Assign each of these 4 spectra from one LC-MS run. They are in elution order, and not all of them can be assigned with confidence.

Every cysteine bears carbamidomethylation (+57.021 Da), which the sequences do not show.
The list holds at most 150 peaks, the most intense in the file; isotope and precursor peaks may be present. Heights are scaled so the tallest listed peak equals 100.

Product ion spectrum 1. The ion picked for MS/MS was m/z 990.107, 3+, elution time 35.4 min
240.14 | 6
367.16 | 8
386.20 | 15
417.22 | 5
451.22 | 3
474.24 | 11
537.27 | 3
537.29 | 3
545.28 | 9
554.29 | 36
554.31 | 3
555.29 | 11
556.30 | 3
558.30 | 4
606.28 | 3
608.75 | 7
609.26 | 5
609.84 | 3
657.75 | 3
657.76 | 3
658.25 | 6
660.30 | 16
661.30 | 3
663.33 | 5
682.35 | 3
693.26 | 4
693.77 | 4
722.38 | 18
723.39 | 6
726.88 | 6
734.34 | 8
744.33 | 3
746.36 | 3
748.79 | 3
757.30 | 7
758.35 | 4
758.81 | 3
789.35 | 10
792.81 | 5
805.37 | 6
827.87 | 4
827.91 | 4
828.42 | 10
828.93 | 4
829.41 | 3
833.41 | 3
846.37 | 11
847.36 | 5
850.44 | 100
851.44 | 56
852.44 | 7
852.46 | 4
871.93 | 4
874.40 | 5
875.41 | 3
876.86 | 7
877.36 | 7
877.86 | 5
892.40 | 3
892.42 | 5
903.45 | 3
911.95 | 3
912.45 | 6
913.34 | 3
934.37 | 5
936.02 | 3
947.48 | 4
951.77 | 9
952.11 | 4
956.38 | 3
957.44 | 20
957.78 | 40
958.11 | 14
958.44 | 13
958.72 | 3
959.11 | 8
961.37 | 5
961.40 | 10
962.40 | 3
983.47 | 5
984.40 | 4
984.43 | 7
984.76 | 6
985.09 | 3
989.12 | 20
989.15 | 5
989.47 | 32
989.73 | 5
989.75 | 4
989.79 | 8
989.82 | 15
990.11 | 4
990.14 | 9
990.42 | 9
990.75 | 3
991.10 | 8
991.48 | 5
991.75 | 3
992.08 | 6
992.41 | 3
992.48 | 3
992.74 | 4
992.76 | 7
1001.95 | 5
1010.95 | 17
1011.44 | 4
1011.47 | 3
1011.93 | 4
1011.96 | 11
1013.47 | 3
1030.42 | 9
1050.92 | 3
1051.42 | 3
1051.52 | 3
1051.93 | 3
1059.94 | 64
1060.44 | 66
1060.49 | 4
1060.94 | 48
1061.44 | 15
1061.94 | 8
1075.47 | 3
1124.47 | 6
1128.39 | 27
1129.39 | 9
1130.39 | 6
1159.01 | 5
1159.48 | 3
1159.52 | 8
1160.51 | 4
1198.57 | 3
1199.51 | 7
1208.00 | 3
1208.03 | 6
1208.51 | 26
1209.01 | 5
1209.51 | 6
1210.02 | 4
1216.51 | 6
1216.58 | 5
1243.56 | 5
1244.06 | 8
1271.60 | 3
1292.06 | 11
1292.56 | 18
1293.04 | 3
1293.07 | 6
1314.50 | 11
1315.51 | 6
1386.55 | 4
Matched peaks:
240.14  b_3-H2O
367.16  int(PPGD)
386.20  b_4
417.22  y_5
474.24  y_6
537.27  b_6-NH3
545.28  y_7
554.29  b_6
555.29  b_6 13C
556.30  b_6 13C2
608.75  y_14-H3PO4^2
657.75  y_14^2
660.30  y_8
661.30  y_8 13C
693.26  y_15^2
693.77  y_15^2 13C
722.38  b_8
723.39  b_8 13C
748.79  y_16-NH3^2
757.30  y_16^2
789.35  y_9
792.81  y_17^2
827.87  y_19-H3PO4^2
833.41  b_9-NH3
846.37  y_10
847.36  y_10 13C
850.44  b_9
851.44  b_9 13C
852.44  b_9 13C2
876.86  y_19^2
934.37  y_20^2
947.48  b_10
957.44  parent-H3PO4^3
957.78  parent-H3PO4^3 13C
958.11  parent-H3PO4^3 13C2
958.44  parent-H3PO4^3 13C3
961.40  y_11
962.40  y_11 13C
984.43  parent-NH3^3
984.76  parent-NH3^3 13C
990.11  parent^3
1010.95  y_23-H3PO4^2
1011.44  y_23-H3PO4^2 13C
1030.42  y_12-H2O
1050.92  y_23-H2O^2
1051.42  y_23-H2O^2 13C
1059.94  y_23^2
1060.44  y_23^2 13C
1060.94  y_23^2 13C2
1061.44  y_23^2 13C3
1159.01  y_26-H3PO4^2
1159.48  y_25^2
1159.52  y_26-H3PO4^2 13C
1198.57  b_13-H2O
1199.51  y_26-NH3^2
1208.03  y_26^2
1216.51  y_14-H3PO4
1216.58  b_13
1292.06  y_28^2
1292.56  y_28^2 13C
1293.07  y_28^2 13C2
1314.50  y_14
Possible sequences:
* GSLQPAPAQPPGDPAAQAS(+79.97)VSN(+0.98)GEDAGGGAGR (confidence 0.90)
Matched intensity: 62% | Bonds covered: 19 of 31

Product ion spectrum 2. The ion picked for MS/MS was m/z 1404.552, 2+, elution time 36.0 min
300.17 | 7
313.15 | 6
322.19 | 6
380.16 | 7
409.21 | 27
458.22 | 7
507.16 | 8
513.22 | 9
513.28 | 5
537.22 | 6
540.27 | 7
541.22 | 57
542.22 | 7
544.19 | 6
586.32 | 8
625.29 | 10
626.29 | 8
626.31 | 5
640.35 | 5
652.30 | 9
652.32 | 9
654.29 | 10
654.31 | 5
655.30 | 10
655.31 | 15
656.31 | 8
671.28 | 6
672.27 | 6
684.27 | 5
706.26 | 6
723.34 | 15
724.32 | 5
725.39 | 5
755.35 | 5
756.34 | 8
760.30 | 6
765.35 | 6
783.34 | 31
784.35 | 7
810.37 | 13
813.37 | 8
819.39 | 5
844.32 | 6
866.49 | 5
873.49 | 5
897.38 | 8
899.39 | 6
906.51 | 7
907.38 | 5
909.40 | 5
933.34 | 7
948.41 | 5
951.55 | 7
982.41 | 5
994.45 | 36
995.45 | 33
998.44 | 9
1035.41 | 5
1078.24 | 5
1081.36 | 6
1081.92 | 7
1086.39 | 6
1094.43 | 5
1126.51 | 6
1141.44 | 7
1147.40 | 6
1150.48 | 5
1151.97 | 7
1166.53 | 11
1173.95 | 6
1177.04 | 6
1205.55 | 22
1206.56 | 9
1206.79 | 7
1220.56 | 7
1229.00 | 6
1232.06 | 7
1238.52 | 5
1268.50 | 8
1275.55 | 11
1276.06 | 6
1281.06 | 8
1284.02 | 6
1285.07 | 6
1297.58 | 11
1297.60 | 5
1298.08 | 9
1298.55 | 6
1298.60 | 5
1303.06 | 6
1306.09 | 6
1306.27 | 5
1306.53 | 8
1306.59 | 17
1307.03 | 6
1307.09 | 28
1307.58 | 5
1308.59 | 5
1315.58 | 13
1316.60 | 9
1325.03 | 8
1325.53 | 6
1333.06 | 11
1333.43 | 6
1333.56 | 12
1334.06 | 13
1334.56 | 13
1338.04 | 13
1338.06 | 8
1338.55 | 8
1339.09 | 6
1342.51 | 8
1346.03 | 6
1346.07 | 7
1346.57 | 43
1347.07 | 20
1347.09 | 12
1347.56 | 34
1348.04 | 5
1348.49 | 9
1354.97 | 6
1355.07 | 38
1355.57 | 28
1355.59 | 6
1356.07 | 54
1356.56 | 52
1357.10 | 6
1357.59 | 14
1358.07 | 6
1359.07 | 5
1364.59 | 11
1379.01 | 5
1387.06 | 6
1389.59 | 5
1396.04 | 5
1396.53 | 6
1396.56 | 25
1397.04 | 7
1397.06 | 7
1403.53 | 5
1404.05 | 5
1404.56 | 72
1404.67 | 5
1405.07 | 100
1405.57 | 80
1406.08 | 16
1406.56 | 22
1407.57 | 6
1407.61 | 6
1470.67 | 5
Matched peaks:
322.19  y_2
409.21  y_3
458.22  int(LENT)
513.22  a_5
541.22  b_5
542.22  b_5 13C
626.31  a_6
652.30  y_5
654.29  b_6
655.30  b_6 13C
656.31  b_6 13C2
723.34  y_6
783.34  b_7
784.35  b_7 13C
810.37  y_7
897.38  b_8
994.45  y_9
995.45  y_9 13C
998.44  b_9
1166.53  b_11-H3PO4
1205.55  y_11
1355.07  parent-H3PO4^2
1355.57  parent-H3PO4^2 13C
1356.07  parent-H3PO4^2 13C2
1404.05  parent^2
1404.56  parent^2 13C
1405.07  parent^2 13C2
1405.57  parent^2 13C3
Possible sequences:
* SVCGHLENTS(+79.97)VGNS(+79.97)PNPSSAENSFR selected as M+1 (confidence 0.85)
* SVCGHLENTS(+79.97)VGN(+0.98)S(+79.97)PNPSSAENSFR (confidence 0.05)
Either deamidation, or the instrument picked a heavier isotope.
Matched intensity: 41% | Bonds covered: 12 of 24 | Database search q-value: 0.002

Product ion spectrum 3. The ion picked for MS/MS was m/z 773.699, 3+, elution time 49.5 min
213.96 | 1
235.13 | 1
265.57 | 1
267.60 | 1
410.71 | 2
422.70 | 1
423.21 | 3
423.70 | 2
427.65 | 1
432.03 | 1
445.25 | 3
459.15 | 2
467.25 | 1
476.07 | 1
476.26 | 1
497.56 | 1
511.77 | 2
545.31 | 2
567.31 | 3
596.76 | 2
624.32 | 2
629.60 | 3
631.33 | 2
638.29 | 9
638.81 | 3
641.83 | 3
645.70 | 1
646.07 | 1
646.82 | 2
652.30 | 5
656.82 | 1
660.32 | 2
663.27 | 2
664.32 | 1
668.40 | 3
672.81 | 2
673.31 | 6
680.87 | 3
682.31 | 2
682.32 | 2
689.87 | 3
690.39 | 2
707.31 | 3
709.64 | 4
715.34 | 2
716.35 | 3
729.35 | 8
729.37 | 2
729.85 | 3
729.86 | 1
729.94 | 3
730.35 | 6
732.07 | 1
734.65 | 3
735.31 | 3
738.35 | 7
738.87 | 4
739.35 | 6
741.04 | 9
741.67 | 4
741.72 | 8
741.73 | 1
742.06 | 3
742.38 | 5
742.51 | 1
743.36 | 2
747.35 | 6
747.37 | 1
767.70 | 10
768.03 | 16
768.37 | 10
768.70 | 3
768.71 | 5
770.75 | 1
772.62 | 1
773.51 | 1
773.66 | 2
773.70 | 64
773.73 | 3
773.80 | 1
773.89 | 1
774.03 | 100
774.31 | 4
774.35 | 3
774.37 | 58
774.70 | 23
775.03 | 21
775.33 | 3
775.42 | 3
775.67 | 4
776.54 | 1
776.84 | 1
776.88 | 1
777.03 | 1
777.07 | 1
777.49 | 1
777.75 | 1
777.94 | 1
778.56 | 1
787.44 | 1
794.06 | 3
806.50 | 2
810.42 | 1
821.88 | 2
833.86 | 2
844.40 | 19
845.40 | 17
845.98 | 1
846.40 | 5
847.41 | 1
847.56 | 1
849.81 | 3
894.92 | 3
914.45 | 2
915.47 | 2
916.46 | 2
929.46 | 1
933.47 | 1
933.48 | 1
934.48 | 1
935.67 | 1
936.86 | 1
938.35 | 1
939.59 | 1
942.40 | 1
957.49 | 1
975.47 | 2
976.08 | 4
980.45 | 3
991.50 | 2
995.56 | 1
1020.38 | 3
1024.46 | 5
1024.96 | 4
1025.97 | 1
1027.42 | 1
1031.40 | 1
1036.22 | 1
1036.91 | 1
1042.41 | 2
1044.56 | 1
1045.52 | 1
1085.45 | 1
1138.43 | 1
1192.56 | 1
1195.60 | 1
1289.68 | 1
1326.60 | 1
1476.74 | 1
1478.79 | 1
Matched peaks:
410.71  b_7-H3PO4^2
422.70  y_7^2
445.25  int(LPFS)
467.25  b_8-H3PO4^2
638.29  b_10^2
660.32  y_5
672.81  b_11-H2O^2
673.31  b_11-NH3^2
729.35  b_12-H2O^2
729.85  b_12-H2O^2 13C
738.35  b_12^2
741.04  parent-H3PO4^3
747.35  y_6
767.70  parent-H2O^3
768.03  parent-H2O^3 13C
768.37  parent-H2O^3 13C2
773.70  parent^3
821.88  b_14-NH3^2
844.40  y_7
845.40  y_7 13C
846.40  y_7 13C2
847.41  y_7 13C3
933.48  b_8-H3PO4
934.48  b_8-H3PO4 13C
957.49  y_8
975.47  b_17-H3PO4^2
1024.46  b_17^2
1024.96  b_17^2 13C
Possible sequences:
* ELTNRHS(+79.97)LPFSLPSQMEPR (confidence 0.55)
* ELT(+79.97)NRHSLPFSLPSQMEPR (confidence 0.05)
Same sequence; the site is what is uncertain.

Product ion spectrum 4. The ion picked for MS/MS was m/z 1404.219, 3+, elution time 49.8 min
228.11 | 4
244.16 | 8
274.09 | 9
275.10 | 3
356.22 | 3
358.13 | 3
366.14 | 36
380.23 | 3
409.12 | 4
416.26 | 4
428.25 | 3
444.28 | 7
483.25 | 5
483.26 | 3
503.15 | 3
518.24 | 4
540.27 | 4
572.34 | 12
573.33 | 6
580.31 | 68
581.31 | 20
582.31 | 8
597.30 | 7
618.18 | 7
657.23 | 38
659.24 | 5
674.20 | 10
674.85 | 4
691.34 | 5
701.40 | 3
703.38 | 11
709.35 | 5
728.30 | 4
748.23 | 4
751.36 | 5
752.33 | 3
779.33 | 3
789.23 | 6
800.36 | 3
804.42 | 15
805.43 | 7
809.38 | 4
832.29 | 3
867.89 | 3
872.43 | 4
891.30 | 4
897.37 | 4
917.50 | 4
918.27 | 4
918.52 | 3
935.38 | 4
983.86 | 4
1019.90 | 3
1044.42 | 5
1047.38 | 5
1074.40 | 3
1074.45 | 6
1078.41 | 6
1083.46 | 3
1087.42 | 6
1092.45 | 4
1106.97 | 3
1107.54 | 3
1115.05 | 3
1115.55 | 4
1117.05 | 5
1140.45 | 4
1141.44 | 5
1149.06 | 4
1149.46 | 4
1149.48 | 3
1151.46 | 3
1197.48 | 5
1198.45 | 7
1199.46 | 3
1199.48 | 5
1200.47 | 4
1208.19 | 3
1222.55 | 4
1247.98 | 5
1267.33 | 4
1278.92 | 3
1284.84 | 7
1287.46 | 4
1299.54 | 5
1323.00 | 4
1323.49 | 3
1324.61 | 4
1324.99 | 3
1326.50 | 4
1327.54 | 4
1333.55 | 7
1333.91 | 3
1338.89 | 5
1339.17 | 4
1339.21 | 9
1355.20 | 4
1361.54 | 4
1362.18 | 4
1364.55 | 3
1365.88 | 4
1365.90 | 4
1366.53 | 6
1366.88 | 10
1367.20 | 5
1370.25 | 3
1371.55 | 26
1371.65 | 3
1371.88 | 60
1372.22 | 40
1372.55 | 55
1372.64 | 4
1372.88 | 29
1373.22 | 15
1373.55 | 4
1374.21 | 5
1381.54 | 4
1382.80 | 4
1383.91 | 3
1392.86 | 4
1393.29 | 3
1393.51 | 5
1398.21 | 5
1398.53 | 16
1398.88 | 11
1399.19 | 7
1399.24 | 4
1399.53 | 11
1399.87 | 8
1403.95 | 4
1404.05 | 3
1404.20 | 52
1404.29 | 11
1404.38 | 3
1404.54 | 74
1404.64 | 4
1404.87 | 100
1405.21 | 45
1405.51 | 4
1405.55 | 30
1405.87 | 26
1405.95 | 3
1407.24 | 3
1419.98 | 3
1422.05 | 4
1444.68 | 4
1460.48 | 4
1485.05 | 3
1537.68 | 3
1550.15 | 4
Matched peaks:
244.16  y_2
444.28  y_4
572.34  y_5
674.20  b_5
703.38  y_6
789.23  b_6
804.42  y_7
917.50  y_8
918.27  b_7
983.86  y_16^2
1078.41  b_18-H2O^2
1087.42  b_18^2
1092.45  y_19-H3PO4^2
1141.44  y_19^2
1149.46  y_20-H3PO4^2
1198.45  y_20^2
1247.98  y_21^2
1371.55  b_11
1398.21  parent-H2O^3
1398.53  parent-NH3^3
1398.88  parent-NH3^3 13C
1404.20  parent^3
1404.54  parent^3 13C
1404.87  parent^3 13C2
1405.21  parent^3 13C3
Possible sequences:
* YVES(+79.97)DDEKPLDDETVNEDAS(+79.97)NENS(+79.97)ENDITMQSLPK (confidence 0.35)
* Y(+79.97)VESDDEKPLDDETVNEDAS(+79.97)NENS(+79.97)ENDITMQSLPK (confidence 0.30)
* YVES(+79.97)DDEKPLDDET(+79.97)VNEDASNENS(+79.97)ENDITMQSLPK (confidence 0.10)
* Y(+79.97)VESDDEKPLDDET(+79.97)VNEDASNENS(+79.97)ENDITMQSLPK (confidence 0.10)
Same sequence; the site is what is uncertain.

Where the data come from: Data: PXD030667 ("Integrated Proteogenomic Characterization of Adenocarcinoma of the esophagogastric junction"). The sample was obtained from Homo sapiens. Proteins were subjected to digestion with trypsin. MS/MS acquired on autoflex.